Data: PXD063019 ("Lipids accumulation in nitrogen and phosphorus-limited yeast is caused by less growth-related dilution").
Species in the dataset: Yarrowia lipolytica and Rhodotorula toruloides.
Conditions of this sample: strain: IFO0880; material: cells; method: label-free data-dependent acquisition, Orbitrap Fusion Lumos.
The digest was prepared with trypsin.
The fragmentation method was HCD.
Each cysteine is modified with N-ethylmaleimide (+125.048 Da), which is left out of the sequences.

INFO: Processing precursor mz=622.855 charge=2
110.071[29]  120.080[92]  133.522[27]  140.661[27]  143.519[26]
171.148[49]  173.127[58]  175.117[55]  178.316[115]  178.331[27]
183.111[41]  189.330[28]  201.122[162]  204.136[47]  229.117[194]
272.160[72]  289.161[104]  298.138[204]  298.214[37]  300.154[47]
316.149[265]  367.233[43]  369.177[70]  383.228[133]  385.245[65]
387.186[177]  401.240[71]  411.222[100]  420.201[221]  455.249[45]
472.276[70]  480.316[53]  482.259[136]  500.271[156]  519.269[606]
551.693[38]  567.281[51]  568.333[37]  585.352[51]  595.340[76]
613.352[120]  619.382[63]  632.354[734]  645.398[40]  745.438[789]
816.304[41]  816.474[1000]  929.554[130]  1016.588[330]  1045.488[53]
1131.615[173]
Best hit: LDSLALIVMNR (confidence 99%)
Chemical formula: C54H97N15O16S | Monoisotopic mass: 1243.6958 Da | Matched intensity: 80% | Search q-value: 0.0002 | Neutral mass: 1243.695 Da | Order not fixed by the main ion series: none
Fragment ions: 816.47 = y7, 745.44 = y6, 632.35 = y5, 519.27 = y4, 1016.59 = y9, 316.15 = b3, 420.20 = y3, 298.14 = b3-H2O, 229.12 = b2, 387.19 = int DSLA, 1131.62 = y10, 201.12 = a2, 500.27 = b5, 482.26 = b5-H2O, 929.55 = y8, 613.35 = b6, 289.16 = y2, 411.22 = b4-H2O, 595.34 = b6-H2O, 272.16 = int SLA, 472.28 = a5, 385.25 = int SLAL, 175.12 = y1